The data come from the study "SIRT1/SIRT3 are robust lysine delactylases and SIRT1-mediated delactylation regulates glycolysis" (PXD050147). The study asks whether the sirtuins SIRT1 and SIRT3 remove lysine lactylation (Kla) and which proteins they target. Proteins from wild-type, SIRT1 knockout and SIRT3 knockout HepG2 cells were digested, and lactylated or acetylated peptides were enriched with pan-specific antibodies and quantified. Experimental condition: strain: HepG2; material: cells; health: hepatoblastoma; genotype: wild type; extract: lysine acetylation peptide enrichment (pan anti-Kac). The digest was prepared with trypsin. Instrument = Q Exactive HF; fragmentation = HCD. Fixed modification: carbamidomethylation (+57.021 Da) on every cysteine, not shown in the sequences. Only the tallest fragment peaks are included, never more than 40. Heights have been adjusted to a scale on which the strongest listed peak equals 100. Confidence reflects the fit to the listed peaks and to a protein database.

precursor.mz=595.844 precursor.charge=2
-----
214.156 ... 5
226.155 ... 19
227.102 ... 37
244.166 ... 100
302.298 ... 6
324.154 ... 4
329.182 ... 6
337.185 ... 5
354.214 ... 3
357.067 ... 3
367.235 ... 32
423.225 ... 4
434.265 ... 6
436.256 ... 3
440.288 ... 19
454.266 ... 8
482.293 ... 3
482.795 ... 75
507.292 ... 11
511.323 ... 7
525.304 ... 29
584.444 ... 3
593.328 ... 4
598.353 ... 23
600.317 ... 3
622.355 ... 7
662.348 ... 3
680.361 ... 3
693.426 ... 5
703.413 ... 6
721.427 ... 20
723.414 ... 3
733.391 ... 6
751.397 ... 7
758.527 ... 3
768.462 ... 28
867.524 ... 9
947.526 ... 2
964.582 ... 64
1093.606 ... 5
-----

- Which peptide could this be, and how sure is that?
  1. PEPVK(ac)SAPVPK (0.99)

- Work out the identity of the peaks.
  244.166 is y2 +PK | 440.288 is y4 +PV | 511.323 is y5 +A | 598.353 is y6 +S | 768.462 is y7 +K(ac) | 867.524 is y8 +V | 434.265 is y8 2+ | 964.582 is y9 +P | 482.795 is y9 2+ | 1093.606 is y10 +E | 227.102 is b2 +PE | 324.154 is b3 +P | 423.225 is b4 +V | 593.328 is b5 +K(ac) | 680.361 is b6 +S | 751.397 is b7 +A | 947.526 is b9 +PV | 226.155 is y2-H2O | 662.348 is b6-H2O | 733.391 is b7-H2O | 329.182 is internal K(ac)SA | 367.235 is internal PVK(ac) | 454.266 is internal PVK(ac)S | 525.304 is internal PVK(ac)SA | 622.355 is internal PVK(ac)SAP